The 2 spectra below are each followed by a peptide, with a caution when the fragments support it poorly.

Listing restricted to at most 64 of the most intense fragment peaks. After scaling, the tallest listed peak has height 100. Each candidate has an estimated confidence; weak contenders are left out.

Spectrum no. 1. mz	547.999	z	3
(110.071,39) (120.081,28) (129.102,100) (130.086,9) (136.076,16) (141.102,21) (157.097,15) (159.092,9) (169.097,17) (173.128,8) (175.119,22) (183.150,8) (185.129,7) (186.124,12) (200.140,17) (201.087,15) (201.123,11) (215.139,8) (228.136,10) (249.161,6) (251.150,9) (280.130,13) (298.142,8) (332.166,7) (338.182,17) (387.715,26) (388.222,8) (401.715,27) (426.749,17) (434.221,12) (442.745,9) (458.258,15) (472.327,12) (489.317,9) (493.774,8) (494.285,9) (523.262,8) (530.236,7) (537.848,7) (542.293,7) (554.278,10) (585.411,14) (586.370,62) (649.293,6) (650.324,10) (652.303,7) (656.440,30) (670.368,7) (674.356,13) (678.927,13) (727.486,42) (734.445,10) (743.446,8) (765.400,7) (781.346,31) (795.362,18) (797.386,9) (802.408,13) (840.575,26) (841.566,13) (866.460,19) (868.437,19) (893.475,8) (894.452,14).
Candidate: GVEK(cam)PPHLAALILAR, probability 80%; GVE(cam)KPPHLAALILAR, probability 5%
Localization is not certain.
Assignments for the leading candidate:
y1 175.119
y4 472.327
y5 585.411
y6 656.440
y7 727.486
y8 840.575
y9^2+ 489.317
y10^2+ 537.848
y11^2+ 586.370
y12^2+ 678.927
y13^2+ 743.446
b2 157.097
b7^2+ 401.715
b8^2+ 458.258
b9^2+ 493.774
b14^2+ 734.445
a2 129.102
internal-LA 185.129
internal-HL 251.150
immonium H 110.071

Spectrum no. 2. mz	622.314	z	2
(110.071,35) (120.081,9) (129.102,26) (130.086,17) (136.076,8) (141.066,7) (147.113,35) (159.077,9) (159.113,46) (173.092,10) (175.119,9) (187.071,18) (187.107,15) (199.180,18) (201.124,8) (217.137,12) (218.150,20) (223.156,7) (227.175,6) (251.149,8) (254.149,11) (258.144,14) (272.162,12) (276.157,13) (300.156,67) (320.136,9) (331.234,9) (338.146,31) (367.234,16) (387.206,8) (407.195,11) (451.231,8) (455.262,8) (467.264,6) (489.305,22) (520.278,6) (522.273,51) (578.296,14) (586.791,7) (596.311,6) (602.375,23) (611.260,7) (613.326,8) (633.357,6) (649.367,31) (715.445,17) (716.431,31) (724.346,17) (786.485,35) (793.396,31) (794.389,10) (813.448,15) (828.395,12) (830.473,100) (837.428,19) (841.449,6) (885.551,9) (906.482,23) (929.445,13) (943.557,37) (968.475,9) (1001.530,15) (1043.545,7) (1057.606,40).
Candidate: AEHIC(cam)LLMEK, probability 99%
Assignments:
y1 147.113
y2 276.157
y3 407.195
y4 520.278
y5 633.357
y6 793.396
y7 906.482
y8 1043.545
y8^2+ 522.273
y9^2+ 586.791
b3 338.146
b4 451.231
b5 611.260
b6 724.346
b7 837.428
b8 968.475
y1-H2O 129.102
y1-NH3 130.086
y2-H2O 258.144
b3-H2O 320.136
a2 173.092
internal-IC(cam)L 387.206
immonium H 110.071

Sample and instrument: Source organism: Homo sapiens. Experimental condition: material: cell lysate affinity pull-down. The sample was digested using trypsin. Acquired on Q Exactive Plus with HCD.